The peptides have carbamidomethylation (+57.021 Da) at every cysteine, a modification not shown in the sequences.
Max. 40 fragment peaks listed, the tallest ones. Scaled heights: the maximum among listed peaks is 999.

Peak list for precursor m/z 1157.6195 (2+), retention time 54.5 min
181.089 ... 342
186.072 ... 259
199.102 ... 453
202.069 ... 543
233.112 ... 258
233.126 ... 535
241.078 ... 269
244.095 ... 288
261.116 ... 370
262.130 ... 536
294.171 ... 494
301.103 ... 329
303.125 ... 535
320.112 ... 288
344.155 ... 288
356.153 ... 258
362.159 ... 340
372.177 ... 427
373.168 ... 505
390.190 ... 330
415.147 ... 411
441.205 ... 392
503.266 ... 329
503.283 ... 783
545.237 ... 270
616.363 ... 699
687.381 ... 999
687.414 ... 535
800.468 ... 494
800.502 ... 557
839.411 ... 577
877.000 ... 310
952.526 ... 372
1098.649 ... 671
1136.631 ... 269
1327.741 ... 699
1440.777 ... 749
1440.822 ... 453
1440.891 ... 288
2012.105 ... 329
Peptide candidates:
1. SNTPYPTLLNDNALLALLQDK (prob. 0.90)
Formula: C103H168N26O34 | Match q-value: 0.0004 | Protein: Uncharacterized protein jhp_0985 (jhp_0985, Q9ZKF3)
Annotated peaks:
- 303.125: b3
- 373.168: y3-NH3
- 503.283: y4
- 545.237: b5-H2O
- 616.363: y5
- 687.414: y6
- 800.502: y7
- 1098.649: y10
- 1327.741: y12
- 1440.822: y13
- 2012.105: y18

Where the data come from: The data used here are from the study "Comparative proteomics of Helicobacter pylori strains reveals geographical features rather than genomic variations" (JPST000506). Sample conditions: organism: Helicobacter pylori. Protease for the digest: trypsin.